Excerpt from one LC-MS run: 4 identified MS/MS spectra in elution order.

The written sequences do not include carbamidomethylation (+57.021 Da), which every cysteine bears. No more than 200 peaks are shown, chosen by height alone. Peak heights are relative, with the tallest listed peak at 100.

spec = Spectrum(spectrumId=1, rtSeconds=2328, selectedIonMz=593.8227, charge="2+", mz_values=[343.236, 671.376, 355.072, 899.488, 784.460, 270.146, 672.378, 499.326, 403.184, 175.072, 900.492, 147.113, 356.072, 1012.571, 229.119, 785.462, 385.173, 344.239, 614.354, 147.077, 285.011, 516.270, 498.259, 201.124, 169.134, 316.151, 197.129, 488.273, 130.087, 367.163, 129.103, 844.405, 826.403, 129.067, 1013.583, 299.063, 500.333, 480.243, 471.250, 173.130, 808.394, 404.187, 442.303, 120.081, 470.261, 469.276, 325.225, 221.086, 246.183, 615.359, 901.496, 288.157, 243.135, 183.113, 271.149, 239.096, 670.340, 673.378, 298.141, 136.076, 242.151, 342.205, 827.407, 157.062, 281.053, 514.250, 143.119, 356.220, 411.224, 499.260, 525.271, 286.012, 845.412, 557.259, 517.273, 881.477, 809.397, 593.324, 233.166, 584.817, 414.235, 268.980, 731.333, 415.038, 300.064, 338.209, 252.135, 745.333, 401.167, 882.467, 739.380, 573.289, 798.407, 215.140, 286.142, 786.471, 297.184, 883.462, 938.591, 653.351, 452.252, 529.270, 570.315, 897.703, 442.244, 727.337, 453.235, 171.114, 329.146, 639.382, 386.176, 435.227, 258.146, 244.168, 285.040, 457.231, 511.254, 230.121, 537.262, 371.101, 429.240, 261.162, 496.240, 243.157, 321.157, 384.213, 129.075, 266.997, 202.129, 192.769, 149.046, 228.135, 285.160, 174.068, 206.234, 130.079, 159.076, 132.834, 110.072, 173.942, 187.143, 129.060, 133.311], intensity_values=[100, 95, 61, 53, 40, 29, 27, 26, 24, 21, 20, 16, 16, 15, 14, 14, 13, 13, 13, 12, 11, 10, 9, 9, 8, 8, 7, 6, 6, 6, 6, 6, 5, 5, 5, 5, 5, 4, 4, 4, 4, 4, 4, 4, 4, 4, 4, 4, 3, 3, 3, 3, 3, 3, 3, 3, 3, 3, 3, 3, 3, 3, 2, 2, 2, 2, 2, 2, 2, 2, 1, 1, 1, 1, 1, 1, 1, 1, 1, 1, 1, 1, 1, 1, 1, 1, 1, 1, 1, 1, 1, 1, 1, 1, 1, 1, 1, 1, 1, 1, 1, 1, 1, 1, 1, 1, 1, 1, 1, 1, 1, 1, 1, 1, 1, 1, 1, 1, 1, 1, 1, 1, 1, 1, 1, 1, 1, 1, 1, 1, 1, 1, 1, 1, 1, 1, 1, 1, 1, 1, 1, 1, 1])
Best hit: SSLDLGDGVPVK (0.99)
Protein match: Nuclear factor of activated T-cells, cytoplasmic 1 (NFATC1, O95644)
Species: Homo sapiens
Identified fragments:
- y1-H2O, 129.103
- y1-NH3, 130.087
- int(LG-CO), 143.119
- a2, 147.077
- y1, 147.113
- b2-H2O, 157.062
- int(VP-CO), 169.134
- int(LG), 171.114
- int(SL-CO), 173.130
- b2, 175.072
- int(SL-H2O), 183.113
- int(VP), 197.129
- int(SL), 201.124
- int(SL) iso1, 202.129
- int(LD), 229.119
- int(LD) iso1, 230.121
- y2, 246.183
- b3-H2O, 270.146
- b3-H2O iso1, 271.149
- int(DLG), 286.142
- b3, 288.157
- int(SLD-H2O), 298.141
- int(SLD), 316.151
- y3-H2O, 325.225
- int(GDGV), 329.146
- int(LDL), 342.205
- y3, 343.236
- y3 iso1, 344.239
- b4-H2O, 385.173
- b4-H2O iso1, 386.176
- int(DLGD), 401.167
- b4, 403.184
- b4 iso1, 404.187
- int(SLDL), 429.240
- y4, 442.303
- a5, 488.273
- b5-H2O, 498.259
- b5-H2O iso1, 499.260
- y5, 499.326
- y5 iso1, 500.333
- b5, 516.270
- b5 iso1, 517.273
- b6, 573.289
- parent-H2O²⁺, 584.817
- y6, 614.354
- y6 iso1, 615.359
- y7, 671.376
- y7 iso1, 672.378
- y7 iso2, 673.378
- b8, 745.333
- y8, 784.460
- y8 iso1, 785.462
- y8 iso2, 786.471
- b9-H2O, 826.403
- b9-H2O iso1, 827.407
- b9, 844.405
- b9 iso1, 845.412
- y9-H2O, 881.477
- y9-NH3, 882.467
- y9-NH3 iso1, 883.462
- y9, 899.488
- y9 iso1, 900.492
- y9 iso2, 901.496
- y10, 1012.571
- y10 iso1, 1013.583

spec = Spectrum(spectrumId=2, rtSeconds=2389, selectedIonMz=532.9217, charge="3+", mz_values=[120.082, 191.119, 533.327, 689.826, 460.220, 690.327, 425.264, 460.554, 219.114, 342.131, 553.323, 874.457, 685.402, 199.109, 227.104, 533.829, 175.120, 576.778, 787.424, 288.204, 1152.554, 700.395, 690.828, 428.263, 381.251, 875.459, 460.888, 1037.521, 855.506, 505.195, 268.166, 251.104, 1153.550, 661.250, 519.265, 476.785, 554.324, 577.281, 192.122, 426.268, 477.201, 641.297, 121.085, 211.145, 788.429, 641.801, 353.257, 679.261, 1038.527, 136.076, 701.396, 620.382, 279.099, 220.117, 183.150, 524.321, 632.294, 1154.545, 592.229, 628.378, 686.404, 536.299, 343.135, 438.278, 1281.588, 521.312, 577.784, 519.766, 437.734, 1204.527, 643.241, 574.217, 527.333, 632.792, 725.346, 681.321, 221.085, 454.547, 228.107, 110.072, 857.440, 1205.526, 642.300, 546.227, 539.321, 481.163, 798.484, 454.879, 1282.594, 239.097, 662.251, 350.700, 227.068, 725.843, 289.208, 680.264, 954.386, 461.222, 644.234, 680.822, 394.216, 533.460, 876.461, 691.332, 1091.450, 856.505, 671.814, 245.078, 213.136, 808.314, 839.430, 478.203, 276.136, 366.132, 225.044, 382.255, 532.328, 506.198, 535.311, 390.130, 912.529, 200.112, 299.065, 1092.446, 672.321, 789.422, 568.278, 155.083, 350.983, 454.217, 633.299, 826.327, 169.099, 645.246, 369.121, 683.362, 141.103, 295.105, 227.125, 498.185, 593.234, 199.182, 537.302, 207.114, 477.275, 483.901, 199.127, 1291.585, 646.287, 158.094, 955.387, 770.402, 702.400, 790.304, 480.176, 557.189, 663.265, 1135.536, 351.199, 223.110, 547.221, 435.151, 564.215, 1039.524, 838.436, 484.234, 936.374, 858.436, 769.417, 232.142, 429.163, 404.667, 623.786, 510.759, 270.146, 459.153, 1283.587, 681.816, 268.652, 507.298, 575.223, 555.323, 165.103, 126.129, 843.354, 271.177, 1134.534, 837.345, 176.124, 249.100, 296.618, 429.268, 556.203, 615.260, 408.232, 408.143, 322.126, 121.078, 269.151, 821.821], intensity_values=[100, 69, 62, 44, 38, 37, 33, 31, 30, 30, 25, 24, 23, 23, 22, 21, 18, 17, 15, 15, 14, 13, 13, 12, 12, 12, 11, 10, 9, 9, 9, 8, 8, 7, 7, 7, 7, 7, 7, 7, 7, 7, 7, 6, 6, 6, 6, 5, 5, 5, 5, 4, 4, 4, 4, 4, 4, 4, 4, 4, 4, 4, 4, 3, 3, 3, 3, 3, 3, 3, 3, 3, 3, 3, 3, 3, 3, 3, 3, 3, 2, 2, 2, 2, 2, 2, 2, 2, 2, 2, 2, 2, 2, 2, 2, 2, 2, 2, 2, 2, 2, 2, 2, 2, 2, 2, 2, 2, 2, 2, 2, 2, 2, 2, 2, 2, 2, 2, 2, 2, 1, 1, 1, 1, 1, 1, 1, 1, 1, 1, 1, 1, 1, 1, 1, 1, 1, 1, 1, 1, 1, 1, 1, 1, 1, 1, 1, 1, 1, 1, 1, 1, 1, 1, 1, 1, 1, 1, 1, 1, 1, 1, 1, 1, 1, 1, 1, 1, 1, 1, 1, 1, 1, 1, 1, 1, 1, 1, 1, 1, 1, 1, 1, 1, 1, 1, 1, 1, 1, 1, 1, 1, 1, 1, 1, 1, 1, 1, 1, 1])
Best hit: FAPEDYSSFQHIR (0.99)
Protein match: Nuclear factor of activated T-cells, cytoplasmic 1 (NFATC1, O95644)
Species: Homo sapiens
Identified fragments:
- Imm-H, 110.072
- Imm-F, 120.082
- Imm-F iso1, 121.085
- Imm-Y, 136.076
- int(AP-CO), 141.103
- y1-NH3, 158.094
- int(AP), 169.099
- y1, 175.120
- y1 iso1, 176.124
- a2, 191.119
- a2 iso1, 192.122
- int(PE-CO), 199.109
- int(PE-CO) iso1, 200.112
- y3²⁺, 213.136
- b2, 219.114
- b2 iso1, 220.117
- int(YS-CO), 223.110
- int(ED-H2O), 227.068
- int(PE), 227.104
- int(PE) iso1, 228.107
- int(ED), 245.078
- int(YS), 251.104
- y4-NH3²⁺, 268.652
- y2-NH3, 271.177
- int(FQ), 276.136
- int(DY), 279.099
- y2, 288.204
- y2 iso1, 289.208
- int(PED), 342.131
- int(PED) iso1, 343.135
- y5²⁺, 350.700
- y5²⁺ iso1, 351.199
- int(DYS), 366.132
- int(EDY-H2O), 390.130
- y6²⁺, 394.216
- int(EDY), 408.143
- y3, 425.264
- y3 iso1, 426.268
- y7²⁺, 437.734
- y11³⁺, 460.220
- y11³⁺ iso1, 460.554
- y11³⁺ iso2, 460.888
- y11³⁺ iso3, 461.222
- y12³⁺, 483.901
- y12³⁺ iso1, 484.234
- int(PEDY), 505.195
- int(PEDY) iso1, 506.198
- y8²⁺, 519.265
- y8²⁺ iso1, 519.766
- y4-H2O, 535.311
- y4-NH3, 536.299
- y4-NH3 iso1, 537.302
- y4, 553.323
- y4 iso1, 554.324
- y4 iso2, 555.323
- y9²⁺, 576.778
- y9²⁺ iso1, 577.281
- y9²⁺ iso2, 577.784
- int(PEDYS), 592.229
- int(PEDYS) iso1, 593.234
- y10-H2O²⁺, 632.294
- y10-H2O²⁺ iso1, 632.792
- y10-H2O²⁺ iso2, 633.299
- y10²⁺, 641.297
- y10²⁺ iso1, 641.801
- y10²⁺ iso2, 642.300
- int(PEDYSS), 679.261
- int(PEDYSS) iso1, 680.264
- y11-H2O²⁺, 680.822
- y11-H2O²⁺ iso1, 681.321
- y5-NH3, 683.362
- y11²⁺, 689.826
- y11²⁺ iso1, 690.327
- y11²⁺ iso2, 690.828
- y11²⁺ iso3, 691.332
- y5, 700.395
- y5 iso1, 701.396
- y5 iso2, 702.400
- y12²⁺, 725.346
- y12²⁺ iso1, 725.843
- y6-H2O, 769.417
- y6-NH3, 770.402
- y6, 787.424
- y6 iso1, 788.429
- y7, 874.457
- y7 iso1, 875.459
- y7 iso2, 876.461
- y8, 1037.521
- y8 iso1, 1038.527
- y8 iso2, 1039.524
- y9-H2O, 1134.534
- y9-H2O iso1, 1135.536
- y9, 1152.554
- y9 iso1, 1153.550
- y9 iso2, 1154.545
- y10, 1281.588
- y10 iso1, 1282.594
- y10 iso2, 1283.587

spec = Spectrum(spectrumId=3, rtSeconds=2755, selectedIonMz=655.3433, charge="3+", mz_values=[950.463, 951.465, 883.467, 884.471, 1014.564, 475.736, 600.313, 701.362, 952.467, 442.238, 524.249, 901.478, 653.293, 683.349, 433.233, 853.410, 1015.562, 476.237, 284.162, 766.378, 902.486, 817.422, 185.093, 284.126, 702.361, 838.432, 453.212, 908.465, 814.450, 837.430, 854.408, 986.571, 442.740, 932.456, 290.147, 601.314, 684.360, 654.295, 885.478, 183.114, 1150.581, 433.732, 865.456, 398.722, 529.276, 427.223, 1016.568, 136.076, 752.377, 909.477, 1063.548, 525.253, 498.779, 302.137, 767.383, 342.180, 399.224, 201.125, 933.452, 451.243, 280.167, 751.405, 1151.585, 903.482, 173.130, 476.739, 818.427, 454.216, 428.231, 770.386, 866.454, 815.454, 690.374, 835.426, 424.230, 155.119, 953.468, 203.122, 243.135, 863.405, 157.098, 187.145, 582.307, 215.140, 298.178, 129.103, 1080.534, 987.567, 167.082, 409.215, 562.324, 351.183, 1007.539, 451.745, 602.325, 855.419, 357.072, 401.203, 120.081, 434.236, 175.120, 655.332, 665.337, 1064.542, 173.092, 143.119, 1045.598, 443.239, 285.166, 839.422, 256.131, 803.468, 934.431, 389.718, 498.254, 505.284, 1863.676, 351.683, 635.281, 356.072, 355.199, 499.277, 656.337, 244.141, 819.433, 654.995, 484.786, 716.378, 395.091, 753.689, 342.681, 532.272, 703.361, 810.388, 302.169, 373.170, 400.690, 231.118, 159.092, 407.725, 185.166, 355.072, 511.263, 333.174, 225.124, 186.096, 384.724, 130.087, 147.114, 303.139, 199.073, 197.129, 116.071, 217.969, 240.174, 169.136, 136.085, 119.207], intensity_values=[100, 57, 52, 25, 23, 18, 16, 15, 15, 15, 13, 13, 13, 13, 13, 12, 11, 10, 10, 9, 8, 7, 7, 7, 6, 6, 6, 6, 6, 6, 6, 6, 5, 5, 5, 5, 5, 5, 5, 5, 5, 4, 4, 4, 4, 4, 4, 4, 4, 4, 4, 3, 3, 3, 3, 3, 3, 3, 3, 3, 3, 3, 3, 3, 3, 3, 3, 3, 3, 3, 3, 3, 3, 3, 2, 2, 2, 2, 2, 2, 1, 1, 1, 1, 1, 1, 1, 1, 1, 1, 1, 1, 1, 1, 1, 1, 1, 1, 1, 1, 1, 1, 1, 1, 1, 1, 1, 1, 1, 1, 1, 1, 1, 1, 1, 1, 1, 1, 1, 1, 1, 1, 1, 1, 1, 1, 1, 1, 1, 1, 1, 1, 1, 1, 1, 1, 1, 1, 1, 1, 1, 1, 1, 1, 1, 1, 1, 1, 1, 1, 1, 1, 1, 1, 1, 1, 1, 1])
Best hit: RSPSTATLSLPSLEAYRD (0.99)
Protein match: Nuclear factor of activated T-cells, cytoplasmic 1 (NFATC1, O95644)
Species: Homo sapiens
Identified fragments:
- Imm-Y, 136.076
- int(SP-CO), 157.098
- int(SP-H2O), 167.082
- int(TA), 173.092
- int(LS-CO), 173.130
- int(LS-H2O), 183.114
- int(SP), 185.093
- int(SP) iso1, 186.096
- int(TL-CO), 187.145
- int(TL-H2O), 197.129
- int(LS), 201.125
- int(TL), 215.140
- int(LE-H2O), 225.124
- int(LE), 243.135
- int(LE) iso1, 244.141
- int(SLP-H2O), 280.167
- y2, 290.147
- int(SLP), 298.178
- b7-H2O²⁺, 342.180
- b7-H2O²⁺ iso1, 342.681
- b7²⁺, 351.183
- b7²⁺ iso1, 351.683
- b8-H2O²⁺, 398.722
- b8-H2O²⁺ iso1, 399.224
- int(SLEA), 401.203
- b8²⁺, 407.725
- int(PSLE), 427.223
- b4, 428.231
- b9-H2O²⁺, 442.238
- b9-H2O²⁺ iso1, 442.740
- b9-H2O²⁺ iso2, 443.239
- b9²⁺, 451.243
- b9²⁺ iso1, 451.745
- y3, 453.212
- y3 iso1, 454.216
- y8²⁺, 475.736
- y8²⁺ iso1, 476.237
- y8²⁺ iso2, 476.739
- b10-H2O²⁺, 498.779
- b10-H2O²⁺ iso1, 499.277
- b5-H2O, 511.263
- y4, 524.249
- y4 iso1, 525.253
- b5, 529.276
- y9²⁺, 532.272
- b6-H2O, 582.307
- b6, 600.313
- b6 iso1, 601.314
- y5-H2O, 635.281
- y5, 653.293
- y5 iso1, 654.295
- b7-H2O, 683.349
- b7, 701.362
- b7 iso1, 702.361
- b7 iso2, 703.361
- y6, 766.378
- y6 iso1, 767.383
- b8, 814.450
- b8 iso1, 815.454
- y7, 853.410
- y7 iso1, 854.408
- y7 iso2, 855.419
- b9-H2O, 883.467
- b9-H2O iso1, 884.471
- b9-H2O iso2, 885.478
- b9, 901.478
- b9 iso1, 902.486
- b9 iso2, 903.482
- y8-H2O, 932.456
- y8-H2O iso1, 933.452
- y8, 950.463
- y8 iso1, 951.465
- y8 iso2, 952.467
- y8 iso3, 953.468
- a10, 986.571
- a10 iso1, 987.567
- b10, 1014.564
- b10 iso1, 1015.562
- b10 iso2, 1016.568
- y9, 1063.548
- y9 iso1, 1064.542
- y10, 1150.581
- y10 iso1, 1151.585

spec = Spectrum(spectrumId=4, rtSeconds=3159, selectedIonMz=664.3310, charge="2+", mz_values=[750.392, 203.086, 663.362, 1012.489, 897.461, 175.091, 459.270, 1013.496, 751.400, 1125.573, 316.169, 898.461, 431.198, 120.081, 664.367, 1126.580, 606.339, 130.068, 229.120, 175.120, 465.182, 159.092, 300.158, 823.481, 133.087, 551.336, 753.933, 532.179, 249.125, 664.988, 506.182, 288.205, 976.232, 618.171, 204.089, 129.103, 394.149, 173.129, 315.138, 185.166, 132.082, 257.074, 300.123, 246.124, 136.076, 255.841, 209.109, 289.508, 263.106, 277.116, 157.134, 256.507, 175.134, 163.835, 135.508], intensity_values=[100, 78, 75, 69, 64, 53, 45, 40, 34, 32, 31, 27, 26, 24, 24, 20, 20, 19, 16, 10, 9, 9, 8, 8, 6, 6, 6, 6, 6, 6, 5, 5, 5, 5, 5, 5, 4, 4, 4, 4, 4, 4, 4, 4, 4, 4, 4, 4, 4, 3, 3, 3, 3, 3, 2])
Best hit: MALDFSGFGNLR (0.99)
Protein match: Transforming growth factor beta activator LRRC33 (NRROS, Q86YC3)
Species: Homo sapiens
Identified fragments:
- Imm-F, 120.081
- a2, 175.091
- y1, 175.120
- b2, 203.086
- b2 iso1, 204.089
- int(LD), 229.120
- int(DF), 263.106
- y2, 288.205
- int(ALD), 300.158
- b3, 316.169
- b4, 431.198
- y4, 459.270
- y5, 606.339
- y7, 750.392
- y7 iso1, 751.400
- y8, 897.461
- y8 iso1, 898.461
- y9, 1012.489
- y9 iso1, 1013.496
- y10, 1125.573
- y10 iso1, 1126.580

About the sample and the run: Species sampled: Homo sapiens. The fragmentation method was HCD.